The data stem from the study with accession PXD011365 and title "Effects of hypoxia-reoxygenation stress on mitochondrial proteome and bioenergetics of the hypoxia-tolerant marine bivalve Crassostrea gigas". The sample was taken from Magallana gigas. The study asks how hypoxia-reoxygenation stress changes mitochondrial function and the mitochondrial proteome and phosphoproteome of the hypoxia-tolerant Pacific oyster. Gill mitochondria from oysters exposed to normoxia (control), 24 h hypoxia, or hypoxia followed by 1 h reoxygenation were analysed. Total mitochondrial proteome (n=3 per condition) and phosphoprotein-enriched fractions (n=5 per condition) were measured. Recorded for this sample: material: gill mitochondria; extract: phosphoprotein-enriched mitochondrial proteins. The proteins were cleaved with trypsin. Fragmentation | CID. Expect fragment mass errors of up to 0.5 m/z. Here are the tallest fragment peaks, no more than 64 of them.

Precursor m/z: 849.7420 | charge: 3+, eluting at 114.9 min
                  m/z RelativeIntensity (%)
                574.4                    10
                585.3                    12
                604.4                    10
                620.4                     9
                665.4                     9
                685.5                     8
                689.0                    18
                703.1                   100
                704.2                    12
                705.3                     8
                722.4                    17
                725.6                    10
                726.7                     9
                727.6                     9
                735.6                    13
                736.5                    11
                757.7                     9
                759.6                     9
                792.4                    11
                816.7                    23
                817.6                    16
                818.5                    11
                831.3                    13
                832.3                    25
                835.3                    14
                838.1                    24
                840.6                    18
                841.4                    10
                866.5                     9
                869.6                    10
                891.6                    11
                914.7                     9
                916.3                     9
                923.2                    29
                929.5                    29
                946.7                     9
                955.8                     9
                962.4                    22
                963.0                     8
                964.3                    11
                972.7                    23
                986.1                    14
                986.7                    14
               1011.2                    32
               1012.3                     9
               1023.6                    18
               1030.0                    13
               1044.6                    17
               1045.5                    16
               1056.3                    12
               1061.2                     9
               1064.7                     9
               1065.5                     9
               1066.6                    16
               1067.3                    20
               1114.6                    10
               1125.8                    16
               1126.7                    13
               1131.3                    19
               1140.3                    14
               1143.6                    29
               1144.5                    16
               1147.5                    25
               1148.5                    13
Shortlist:
1) GSDC[+71.0371]GIVNVNIPTNGAEIGGAFGGEK [35%]
Neutral mass: 2546.204 Da
Explained peaks: y15++ at 703.1 | b11+ at 1143.6 | y19++ at 923.2 | y20++ at 972.7 | y17++ at 816.7 | y8+ at 722.4 | b11+ M+1 at 1144.5 | y9+ at 835.3 | b16++ at 792.4 | y7+ at 665.4 | y16++ at 759.6